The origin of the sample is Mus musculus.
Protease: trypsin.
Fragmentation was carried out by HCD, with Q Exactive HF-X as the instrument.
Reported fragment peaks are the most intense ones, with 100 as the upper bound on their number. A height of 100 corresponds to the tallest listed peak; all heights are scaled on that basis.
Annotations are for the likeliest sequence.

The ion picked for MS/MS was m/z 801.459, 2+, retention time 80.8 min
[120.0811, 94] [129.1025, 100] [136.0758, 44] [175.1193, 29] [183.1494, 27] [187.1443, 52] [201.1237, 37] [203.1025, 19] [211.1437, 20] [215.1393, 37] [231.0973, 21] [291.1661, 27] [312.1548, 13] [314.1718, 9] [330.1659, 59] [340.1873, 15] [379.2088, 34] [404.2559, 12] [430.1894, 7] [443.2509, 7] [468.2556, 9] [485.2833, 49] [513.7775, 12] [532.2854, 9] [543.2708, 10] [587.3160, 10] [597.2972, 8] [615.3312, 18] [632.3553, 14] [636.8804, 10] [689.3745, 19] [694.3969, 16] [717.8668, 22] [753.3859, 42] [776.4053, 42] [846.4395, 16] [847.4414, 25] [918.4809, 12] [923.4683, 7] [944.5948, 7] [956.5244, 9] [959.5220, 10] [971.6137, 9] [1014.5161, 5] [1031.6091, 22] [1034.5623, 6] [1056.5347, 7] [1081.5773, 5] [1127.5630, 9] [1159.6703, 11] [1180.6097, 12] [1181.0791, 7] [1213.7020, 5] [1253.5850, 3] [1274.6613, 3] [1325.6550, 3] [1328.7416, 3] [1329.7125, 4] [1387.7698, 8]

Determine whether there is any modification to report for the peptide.
No, nothing to report.

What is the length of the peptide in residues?
Number of residues: 15.

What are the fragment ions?
y1-H2O	129.1025
a2	187.1443
b2	215.1393
y3	291.1661
b3-H2O	312.1548
b3	330.1659
y4	404.2559
b4	443.2509
y6-NH3	615.3312
y6	632.3553
y12(2+)	636.8804
y13(2+)	694.3969
y10	1031.6091
y11	1159.6703
y13	1387.7698

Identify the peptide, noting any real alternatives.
{"TLDLQSALKEVIGSK": "99%"}

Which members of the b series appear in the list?
b2, b3 and b4.

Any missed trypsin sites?
1, located after K9.

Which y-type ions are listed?
y3, y4, y6, y10, y11, y12 and y13.